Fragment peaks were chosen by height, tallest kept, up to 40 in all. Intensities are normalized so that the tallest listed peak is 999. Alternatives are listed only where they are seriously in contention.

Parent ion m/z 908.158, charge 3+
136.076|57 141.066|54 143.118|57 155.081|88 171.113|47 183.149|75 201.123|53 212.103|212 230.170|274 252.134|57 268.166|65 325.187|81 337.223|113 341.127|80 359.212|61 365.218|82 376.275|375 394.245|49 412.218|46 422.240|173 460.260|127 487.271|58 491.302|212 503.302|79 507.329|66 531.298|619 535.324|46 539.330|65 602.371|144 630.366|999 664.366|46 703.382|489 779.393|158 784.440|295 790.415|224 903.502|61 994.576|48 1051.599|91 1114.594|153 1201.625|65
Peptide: [+229.1629]-ETAVPGPLGIEDISPNLSPDDK[+229.1629] (99%)
Modifications: a TMT 6/10/11-plex tag on the N-terminus and a TMT 6/10/11-plex tag on K22
Monoisotopic mass: 2721.4478 Da
Backbone bonds with an ion: 14 of 21
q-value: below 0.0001
Organism: Homo sapiens
Order taken from the database: P5-G6, P7-L8, I10-I13, P15-N16, P19-D20
Peak assignments:
143.12: int AV-CO
155.08: int PG
171.11: int AV
201.12: int IS
212.10: int PN
230.17: intact tag
252.13: int PGP
268.17: int AVP
325.19: int PNL
359.21: b1+
365.22: int PGPL
376.28: y1+
412.22: int ISPN
422.24: int PGPLG
460.26: b2+
491.30: y2+
503.30: a3+
531.30: b3+
535.32: int PGPLGI
602.37: a4+
630.37: b4+
703.38: y4+
784.44: b6+
790.42: y5+
903.50: y6+
994.58: b8+
1051.60: b9+
1114.59: y8+
1201.63: y9+

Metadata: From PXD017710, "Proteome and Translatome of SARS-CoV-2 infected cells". In terms of species, the sample is from Homo sapiens. Sample conditions: run type: fraction series; material: cells; fraction: 3. Enzyme: trypsin. For these measurements the instrument was Q Exactive HF and fragmentation was done by HCD.